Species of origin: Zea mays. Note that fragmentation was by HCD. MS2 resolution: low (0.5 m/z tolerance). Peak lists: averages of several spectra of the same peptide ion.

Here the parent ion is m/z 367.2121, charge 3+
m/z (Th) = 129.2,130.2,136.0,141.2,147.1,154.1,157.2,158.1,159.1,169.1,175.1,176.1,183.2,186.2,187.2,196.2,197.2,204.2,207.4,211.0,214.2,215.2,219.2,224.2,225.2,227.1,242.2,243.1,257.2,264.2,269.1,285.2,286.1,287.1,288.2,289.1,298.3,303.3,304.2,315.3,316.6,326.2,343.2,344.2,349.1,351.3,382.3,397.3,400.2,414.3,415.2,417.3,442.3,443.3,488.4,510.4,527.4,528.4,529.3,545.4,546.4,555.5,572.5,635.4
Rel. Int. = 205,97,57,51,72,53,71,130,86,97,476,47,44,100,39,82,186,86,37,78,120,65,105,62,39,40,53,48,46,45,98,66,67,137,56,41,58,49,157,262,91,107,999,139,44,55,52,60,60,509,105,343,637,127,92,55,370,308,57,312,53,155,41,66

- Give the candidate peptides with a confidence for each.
  RGEVIQLER, 99%

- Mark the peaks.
  a1: 129.2
y1-NH3: 158.1
y1: 175.1
a2: 186.2
b2-H2O: 196.2
b2-NH3: 197.2
b2: 214.2
y2-H2O: 286.1
y2: 304.2
a3: 315.3
b3-NH3: 326.2
b3: 343.2
y3-NH3: 400.2
y3: 417.3
b4: 442.3
b4 isotope: 443.3
y4: 545.4
y4 isotope: 546.4
b5: 555.5

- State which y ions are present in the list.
  y1, y2, y3 and y4.